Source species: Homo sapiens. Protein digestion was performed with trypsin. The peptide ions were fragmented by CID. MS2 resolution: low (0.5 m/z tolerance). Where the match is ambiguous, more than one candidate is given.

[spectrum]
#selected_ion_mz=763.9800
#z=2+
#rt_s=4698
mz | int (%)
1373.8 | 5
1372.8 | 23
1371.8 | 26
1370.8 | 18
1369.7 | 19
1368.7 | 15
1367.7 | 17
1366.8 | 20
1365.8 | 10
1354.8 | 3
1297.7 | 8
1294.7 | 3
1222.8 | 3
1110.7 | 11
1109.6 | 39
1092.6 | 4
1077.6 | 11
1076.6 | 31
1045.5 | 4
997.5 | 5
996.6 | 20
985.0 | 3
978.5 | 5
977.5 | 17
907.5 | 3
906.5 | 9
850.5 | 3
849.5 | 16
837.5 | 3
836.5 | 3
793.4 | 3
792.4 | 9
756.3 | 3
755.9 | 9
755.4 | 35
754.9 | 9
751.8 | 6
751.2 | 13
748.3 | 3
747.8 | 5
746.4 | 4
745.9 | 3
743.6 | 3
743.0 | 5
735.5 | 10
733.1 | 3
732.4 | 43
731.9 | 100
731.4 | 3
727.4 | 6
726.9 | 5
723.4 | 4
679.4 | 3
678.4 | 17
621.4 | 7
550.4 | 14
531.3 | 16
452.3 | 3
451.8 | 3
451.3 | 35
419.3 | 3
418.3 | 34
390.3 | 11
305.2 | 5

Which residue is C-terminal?
Lysine, i.e. K.

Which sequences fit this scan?
(+304.21)-ILFNNAVK(+304.21)
Reliability: 99%

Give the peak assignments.
m/z 1109.6: y7
m/z 451.3: y1
m/z 418.3: b1
m/z 1076.6: b7
m/z 996.6: y6
m/z 678.4: b3
m/z 977.5: b6
m/z 531.3: b2
m/z 849.5: y5
m/z 550.4: y2
m/z 1077.6: b7 13C
m/z 390.3: a1
m/z 1110.7: y7 13C
m/z 735.5: y4
m/z 906.5: b5
m/z 754.9: precursor-H2O^2
m/z 792.4: b4
m/z 621.4: y3
m/z 997.5: y6 13C
m/z 1092.6: y7-NH3
m/z 907.5: b5 13C
m/z 850.5: y5 13C
m/z 679.4: b3 13C
m/z 419.3: b1 13C
m/z 793.4: b4 13C

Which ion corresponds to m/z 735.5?
The ion at m/z 735.5 is y4, corresponding to the last 4 residues (NAVK), charge 1+.

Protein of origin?
Asparagine synthetase [glutamine-hydrolyzing] (ASNS, P08243), residues 237 to 244.

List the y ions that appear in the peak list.
y1, y2, y3, y4, y5, y6 and y7.

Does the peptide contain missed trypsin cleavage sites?
Missed sites: 0.